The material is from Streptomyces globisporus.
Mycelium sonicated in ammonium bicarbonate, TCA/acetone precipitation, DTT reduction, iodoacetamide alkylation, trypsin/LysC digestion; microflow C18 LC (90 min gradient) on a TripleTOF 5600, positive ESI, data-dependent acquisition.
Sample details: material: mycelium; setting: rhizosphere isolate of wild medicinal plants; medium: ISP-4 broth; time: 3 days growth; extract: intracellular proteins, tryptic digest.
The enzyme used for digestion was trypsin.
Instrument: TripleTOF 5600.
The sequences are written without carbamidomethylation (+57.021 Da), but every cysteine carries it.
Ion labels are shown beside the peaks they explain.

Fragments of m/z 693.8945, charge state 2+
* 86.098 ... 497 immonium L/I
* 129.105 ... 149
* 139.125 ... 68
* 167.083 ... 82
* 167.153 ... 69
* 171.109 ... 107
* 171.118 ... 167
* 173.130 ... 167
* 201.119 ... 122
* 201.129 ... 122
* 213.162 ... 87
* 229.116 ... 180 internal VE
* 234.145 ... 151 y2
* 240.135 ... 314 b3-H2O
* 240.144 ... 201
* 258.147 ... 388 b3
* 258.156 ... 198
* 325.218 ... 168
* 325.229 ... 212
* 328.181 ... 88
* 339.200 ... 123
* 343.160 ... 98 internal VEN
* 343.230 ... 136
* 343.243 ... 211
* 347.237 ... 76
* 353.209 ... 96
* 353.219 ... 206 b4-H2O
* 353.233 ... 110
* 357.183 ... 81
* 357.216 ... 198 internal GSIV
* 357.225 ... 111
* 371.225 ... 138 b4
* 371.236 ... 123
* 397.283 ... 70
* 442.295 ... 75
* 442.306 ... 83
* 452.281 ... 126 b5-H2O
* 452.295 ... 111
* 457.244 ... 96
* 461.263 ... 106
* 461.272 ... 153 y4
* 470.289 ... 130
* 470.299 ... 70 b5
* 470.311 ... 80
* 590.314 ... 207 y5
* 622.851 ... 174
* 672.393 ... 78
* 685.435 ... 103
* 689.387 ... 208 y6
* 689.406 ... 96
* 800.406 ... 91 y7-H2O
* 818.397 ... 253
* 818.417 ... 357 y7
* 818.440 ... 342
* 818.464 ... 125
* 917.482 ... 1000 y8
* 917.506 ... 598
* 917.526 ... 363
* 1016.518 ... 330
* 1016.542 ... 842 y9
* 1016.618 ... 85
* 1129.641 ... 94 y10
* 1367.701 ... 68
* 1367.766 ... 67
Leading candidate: LGSIVVEVENLSK (very strong, 99%)
Mods: none
Formula: C61H107N15O21
Theoretical neutral mass: 1385.7766 Da
Intensity explained: 45%
Backbone bonds with an ion: 8 of 12
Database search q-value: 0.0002
From protein: Energy-dependent translational throttle protein EttA (ettA, A0ABM9GTN3)
Position in protein: 317-329
Species: Streptomyces globisporus
Precursor neutral mass: 1385.774 Da
Residues the ladder does not order: L1-S3, N10-L11, S12-K13